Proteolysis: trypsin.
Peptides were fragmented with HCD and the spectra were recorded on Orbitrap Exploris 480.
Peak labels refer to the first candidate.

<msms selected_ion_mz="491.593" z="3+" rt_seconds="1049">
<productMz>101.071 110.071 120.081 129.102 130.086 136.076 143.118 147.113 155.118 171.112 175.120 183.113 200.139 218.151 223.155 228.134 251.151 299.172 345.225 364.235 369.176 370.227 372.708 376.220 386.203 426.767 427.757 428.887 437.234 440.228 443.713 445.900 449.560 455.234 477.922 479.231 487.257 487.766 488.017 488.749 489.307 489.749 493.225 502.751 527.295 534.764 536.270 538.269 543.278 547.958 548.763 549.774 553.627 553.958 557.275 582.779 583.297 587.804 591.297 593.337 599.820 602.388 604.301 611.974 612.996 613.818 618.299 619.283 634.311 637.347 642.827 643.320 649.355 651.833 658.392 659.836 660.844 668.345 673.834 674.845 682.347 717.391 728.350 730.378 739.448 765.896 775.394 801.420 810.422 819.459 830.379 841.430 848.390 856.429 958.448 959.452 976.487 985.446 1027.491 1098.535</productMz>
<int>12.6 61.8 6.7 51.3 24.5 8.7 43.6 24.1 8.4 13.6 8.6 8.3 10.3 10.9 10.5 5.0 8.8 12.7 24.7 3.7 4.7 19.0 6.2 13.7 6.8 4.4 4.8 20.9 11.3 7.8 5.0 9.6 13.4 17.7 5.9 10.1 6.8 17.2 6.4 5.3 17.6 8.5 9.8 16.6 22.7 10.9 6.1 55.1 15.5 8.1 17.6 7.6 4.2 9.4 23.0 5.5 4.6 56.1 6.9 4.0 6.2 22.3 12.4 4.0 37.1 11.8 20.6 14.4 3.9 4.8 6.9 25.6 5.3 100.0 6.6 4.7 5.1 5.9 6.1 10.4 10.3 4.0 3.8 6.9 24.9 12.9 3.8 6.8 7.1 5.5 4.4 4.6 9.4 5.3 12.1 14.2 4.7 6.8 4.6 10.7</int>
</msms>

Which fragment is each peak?
175.12 = y1 +R; 345.23 = y3 +GI; 372.71 = y7++; 437.23 = y8++ +E; 502.75 = y9++ +M; 538.27 = y10++ +A; 587.80 = y11++ +V; 651.83 = y12++ +Q; 171.11 = b2 +AV; 299.17 = b3 +Q; 856.43 = y8-NH3; 642.83 = y12-H2O++; 643.32 = y12-NH3++; 583.30 = b6-NH3; 143.12 = a2; 101.07 = imm. Q

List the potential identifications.
AVQVAMERGADGIR (prob. 0.99)
Likely also present: KAADGRDVYHIHIISAAK, charge 4, m/z 492.03; its peaks: 147.11 = y1; 200.14 = b2; 218.15 = y2; 376.22 = y4; 386.20 = b4; 602.39 = y6; 739.45 = y7; 976.49 = b9